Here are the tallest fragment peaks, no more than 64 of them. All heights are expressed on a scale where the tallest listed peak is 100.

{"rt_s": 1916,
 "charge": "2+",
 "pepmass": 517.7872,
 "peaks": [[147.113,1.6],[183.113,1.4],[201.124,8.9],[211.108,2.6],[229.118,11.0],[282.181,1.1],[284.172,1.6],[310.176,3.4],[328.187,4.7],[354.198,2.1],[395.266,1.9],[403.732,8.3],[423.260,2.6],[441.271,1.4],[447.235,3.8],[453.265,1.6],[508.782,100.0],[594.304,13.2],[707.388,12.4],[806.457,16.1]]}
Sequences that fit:
  EVVIFYHK - confident, 99%
Chemical formula: C51H75N11O12
Cleavages seen: 7 of 7
Ion assignments: 508.782 parent-H2O++, 806.457 y6, 594.304 y4, 707.388 y5, 229.118 b2, 201.124 a2, 403.732 y6++, 328.187 b3, 447.235 y3, 310.176 b3-H2O, 423.260 b4-H2O, 211.108 b2-H2O, 354.198 y5++, 147.113 y1, 453.265 y7++, 284.172 y2, 441.271 b4

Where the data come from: The sample: run type: standard. Fragmented using HCD. These are synthetic peptides, not a digest.